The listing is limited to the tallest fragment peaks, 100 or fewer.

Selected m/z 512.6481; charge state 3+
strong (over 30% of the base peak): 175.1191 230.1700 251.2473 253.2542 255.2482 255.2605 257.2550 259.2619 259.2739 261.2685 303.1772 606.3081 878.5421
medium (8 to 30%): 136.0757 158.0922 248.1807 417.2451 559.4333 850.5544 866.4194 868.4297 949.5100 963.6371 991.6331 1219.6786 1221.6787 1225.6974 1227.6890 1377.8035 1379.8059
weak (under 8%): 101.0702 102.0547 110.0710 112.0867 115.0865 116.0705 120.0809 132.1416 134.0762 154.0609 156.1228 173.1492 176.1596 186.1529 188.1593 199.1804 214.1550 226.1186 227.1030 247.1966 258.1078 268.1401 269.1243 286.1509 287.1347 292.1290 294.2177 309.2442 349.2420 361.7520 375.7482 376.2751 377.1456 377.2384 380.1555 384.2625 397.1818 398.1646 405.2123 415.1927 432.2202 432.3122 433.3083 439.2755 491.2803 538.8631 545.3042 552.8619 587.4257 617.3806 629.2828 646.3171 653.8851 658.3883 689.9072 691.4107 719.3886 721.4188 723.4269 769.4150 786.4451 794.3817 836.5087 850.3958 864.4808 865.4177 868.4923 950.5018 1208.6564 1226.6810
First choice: [+229.1629]-K[+229.1629]YQLIEQR (secure)
Mods: a TMT 6/10/11-plex tag on the N-terminus and a TMT 6/10/11-plex tag on K1 | Calculated monoisotopic mass: 1534.9237 Da | Share of listed intensity explained: 26% | Bonds covered: 7 of 7 | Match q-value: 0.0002 | Stretches of unproven order: none
Peak assignments: 175.1191: y_1, 303.1772: y_2, 432.2202: y_3, 545.3042: y_4, 658.3883: y_5, 786.4451: y_6, 949.5100: y_7, 587.4257: b_1, 294.2177: b_1^2+, 375.7482: b_2^2+, 878.5421: b_3, 991.6331: b_4, 552.8619: b_5^2+, 617.3806: b_6^2+, 158.0922: y_1-NH3, 286.1509: y_2-NH3, 415.1927: y_3-NH3, 769.4150: y_6-NH3, 559.4333: a_1, 850.5544: a_3, 963.6371: a_4, 101.0702: Q immonium, 102.0547: E immonium, 112.0867: R-NH3 immonium, 136.0757: Y immonium, 230.1700: tag ion

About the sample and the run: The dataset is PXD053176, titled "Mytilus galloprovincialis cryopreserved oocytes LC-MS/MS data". Sample origin: Mytilus galloprovincialis. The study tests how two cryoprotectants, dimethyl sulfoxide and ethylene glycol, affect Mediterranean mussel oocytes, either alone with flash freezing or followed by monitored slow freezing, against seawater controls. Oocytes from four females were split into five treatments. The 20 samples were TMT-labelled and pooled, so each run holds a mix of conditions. Recorded for this sample: material: oocytes; multiplexed conditions: seawater control, DMSO 1.5 M, ethylene glycol 1.5 M, each cryoprotectant with flash freezing or monitored slow freezing; fraction: 5. Enzymatic digestion was performed using trypsin. Acquisition instrument: LTQ Orbitrap Elite.